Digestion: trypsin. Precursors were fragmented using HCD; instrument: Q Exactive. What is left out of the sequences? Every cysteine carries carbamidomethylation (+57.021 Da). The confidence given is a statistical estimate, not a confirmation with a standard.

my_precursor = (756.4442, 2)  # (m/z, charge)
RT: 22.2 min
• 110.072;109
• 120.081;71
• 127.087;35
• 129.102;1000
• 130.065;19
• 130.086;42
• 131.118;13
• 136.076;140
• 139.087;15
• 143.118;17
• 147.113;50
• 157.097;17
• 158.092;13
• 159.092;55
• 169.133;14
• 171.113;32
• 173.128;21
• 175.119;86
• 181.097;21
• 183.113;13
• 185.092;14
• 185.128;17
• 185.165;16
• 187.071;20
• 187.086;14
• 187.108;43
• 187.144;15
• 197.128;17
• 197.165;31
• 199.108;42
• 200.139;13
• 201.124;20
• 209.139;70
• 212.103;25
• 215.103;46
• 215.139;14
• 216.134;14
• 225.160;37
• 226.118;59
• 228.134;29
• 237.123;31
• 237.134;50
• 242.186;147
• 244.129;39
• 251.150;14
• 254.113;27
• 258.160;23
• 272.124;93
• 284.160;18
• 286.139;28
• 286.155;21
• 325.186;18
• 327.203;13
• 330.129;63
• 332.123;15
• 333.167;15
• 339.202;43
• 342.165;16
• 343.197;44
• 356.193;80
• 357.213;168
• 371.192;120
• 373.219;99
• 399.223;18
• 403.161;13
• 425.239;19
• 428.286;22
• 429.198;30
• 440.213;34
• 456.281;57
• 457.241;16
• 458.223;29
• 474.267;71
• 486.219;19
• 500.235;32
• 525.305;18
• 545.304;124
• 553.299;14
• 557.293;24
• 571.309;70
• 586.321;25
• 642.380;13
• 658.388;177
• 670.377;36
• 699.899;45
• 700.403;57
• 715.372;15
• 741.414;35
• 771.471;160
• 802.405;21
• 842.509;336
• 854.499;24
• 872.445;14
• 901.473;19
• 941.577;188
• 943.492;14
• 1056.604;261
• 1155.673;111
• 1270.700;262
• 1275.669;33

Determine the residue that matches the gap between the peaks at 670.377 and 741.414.
Peak-to-peak difference 71.037; matches alanine (A), residue mass 71.037.

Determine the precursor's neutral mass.
Result 1510.874 Da; calc: (m/z − 1.00728) × 2.

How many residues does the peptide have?
14 residues.

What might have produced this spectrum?
1) LKDVDVAILATPTR 0.99

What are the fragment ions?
[(175.119, "y1"), (373.219, "y3"), (474.267, "y4"), (545.304, "y5"), (658.388, "y6"), (771.471, "y7"), (842.509, "y8"), (941.577, "y9"), (1056.604, "y10"), (1155.673, "y11"), (1270.700, "y12"), (699.899, "y13++"), (242.186, "b2"), (357.213, "b3"), (456.281, "b4"), (571.309, "b5"), (670.377, "b6"), (741.414, "b7"), (854.499, "b8"), (158.092, "y1-NH3"), (356.193, "y3-NH3"), (457.241, "y4-NH3"), (225.160, "b2-NH3"), (339.202, "b3-H2O"), (553.299, "b5-H2O"), (428.286, "a4"), (642.380, "a6"), (143.118, "int VA-CO"), (171.113, "int VA"), (181.097, "int TP-H2O"), (185.128, "int AI"), (187.108, "int DV-CO"), (199.108, "int TP"), (215.103, "int DV"), (216.134, "int KD-CO"), (244.129, "int KD"), (286.139, "int DVA"), (330.129, "int DVD"), (343.197, "int KDV"), (371.192, "int ATPT"), (399.223, "int DVAI"), (429.198, "int DVDV"), (458.223, "int KDVD"), (700.403, "y13++ isotope")]